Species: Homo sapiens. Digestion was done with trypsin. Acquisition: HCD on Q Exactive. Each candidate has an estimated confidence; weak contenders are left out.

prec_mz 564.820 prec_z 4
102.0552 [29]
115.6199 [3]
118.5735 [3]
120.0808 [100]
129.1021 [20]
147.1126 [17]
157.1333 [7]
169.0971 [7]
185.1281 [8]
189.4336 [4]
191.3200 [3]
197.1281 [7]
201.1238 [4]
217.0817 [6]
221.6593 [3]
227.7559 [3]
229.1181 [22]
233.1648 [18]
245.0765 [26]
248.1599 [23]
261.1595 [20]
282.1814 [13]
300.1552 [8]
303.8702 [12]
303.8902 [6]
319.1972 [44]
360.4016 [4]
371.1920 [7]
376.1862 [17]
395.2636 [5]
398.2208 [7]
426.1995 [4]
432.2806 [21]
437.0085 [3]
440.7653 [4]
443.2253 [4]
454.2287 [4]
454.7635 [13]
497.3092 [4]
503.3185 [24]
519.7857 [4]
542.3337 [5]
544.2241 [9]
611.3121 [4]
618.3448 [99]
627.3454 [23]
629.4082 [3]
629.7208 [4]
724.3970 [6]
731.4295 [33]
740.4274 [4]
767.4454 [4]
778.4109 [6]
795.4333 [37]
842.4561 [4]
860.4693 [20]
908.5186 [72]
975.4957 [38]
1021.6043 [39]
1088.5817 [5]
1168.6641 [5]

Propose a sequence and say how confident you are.
LAKENAPAIIFIDEIDAIATK (99%)

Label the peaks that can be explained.
- E immonium, 102.0552
- F immonium, 120.0808
- y1-H2O, 129.1021
- y1, 147.1126
- a2, 157.1333
- internal AP, 169.0971
- b2, 185.1281
- internal ID-CO, 201.1238
- internal DE-CO, 217.0817
- internal ID, 229.1181
- internal IF-CO, 233.1648
- internal DE, 245.0765
- y2, 248.1599
- internal IF, 261.1595
- internal PAI, 282.1814
- internal IDA, 300.1552
- y3, 319.1972
- internal DAIA, 371.1920
- internal FID, 376.1862
- internal PAII, 395.2636
- b8++, 398.2208
- y4, 432.2806
- internal AKEN, 443.2253
- b9++, 454.7635
- y5, 503.3185
- internal PAIIF, 542.3337
- y6, 618.3448
- b6, 627.3454
- b7, 724.3970
- y7, 731.4295
- b8-NH3, 778.4109
- b8, 795.4333
- y8-H2O, 842.4561
- y8, 860.4693
- b9, 908.5186
- y9, 975.4957
- b10, 1021.6043
- y10, 1088.5817
- b11, 1168.6641

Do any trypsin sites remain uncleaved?
Yes; the enzyme missed 1, after K3.

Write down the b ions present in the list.
b2, b6, b7, b8, b9, b10 and b11.

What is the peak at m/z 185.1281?
The annotation at m/z 185.1281 is b2, which stands for the first 2 residues (LA), charge 1+.

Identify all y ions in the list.
y1, y2, y3, y4, y5, y6, y7, y8, y9 and y10.